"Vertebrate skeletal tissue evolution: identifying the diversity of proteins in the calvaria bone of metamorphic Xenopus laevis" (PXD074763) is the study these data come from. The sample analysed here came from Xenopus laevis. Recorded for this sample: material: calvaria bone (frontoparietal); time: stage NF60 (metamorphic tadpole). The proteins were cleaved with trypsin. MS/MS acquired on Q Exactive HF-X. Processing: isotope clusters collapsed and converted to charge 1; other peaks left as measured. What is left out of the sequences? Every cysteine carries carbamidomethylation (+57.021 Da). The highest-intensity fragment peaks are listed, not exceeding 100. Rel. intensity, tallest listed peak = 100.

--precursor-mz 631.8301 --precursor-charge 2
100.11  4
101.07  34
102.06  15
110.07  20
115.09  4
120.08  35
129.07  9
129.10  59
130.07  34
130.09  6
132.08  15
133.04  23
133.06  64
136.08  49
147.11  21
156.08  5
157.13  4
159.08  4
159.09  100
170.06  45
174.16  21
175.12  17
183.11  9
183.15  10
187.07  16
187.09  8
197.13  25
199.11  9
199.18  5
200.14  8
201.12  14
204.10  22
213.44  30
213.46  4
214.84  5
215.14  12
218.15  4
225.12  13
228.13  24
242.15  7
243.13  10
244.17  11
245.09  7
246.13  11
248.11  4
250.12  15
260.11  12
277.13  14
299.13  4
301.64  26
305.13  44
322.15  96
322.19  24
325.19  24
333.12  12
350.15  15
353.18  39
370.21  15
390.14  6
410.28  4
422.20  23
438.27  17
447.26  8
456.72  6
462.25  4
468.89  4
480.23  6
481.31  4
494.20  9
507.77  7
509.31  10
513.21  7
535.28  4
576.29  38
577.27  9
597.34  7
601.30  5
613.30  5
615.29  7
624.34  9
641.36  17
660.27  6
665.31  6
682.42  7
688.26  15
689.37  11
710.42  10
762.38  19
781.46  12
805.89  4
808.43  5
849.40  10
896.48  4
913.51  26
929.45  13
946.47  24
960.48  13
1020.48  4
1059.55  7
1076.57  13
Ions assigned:
m/z 133.06: y1
m/z 136.08: Y immonium
m/z 159.09: W immonium
m/z 187.07: y2-NH3
m/z 204.10: y2
m/z 322.15: a2
m/z 325.19: internal-PLN
m/z 350.15: b2
m/z 370.21: internal-GSKP
m/z 438.27: internal-PLNL
m/z 494.20: b4
m/z 509.31: internal-PLNLA
m/z 624.34: y6-NH3
m/z 641.36: y6
m/z 896.48: y9-NH3
m/z 913.51: y9
m/z 929.45: b8-NH3
m/z 946.47: b8
m/z 1059.55: b9
m/z 1076.57: y10
Peptide: WYGSKPLNLAN (0.99)
Chemical formula: C59H87N15O16; Monoisotopic mass: 1261.6455 Da; Cleavages seen: 7 of 10; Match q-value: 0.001; From protein: MGC86518 protein (serpinf2.S, Q66IN0); Residues: 432-442; Organism: Xenopus laevis; Neutral mass: 1261.646 Da; Peptide ends: one end was not made by the enzyme; Order taken from the database: G3-S4, P6-N8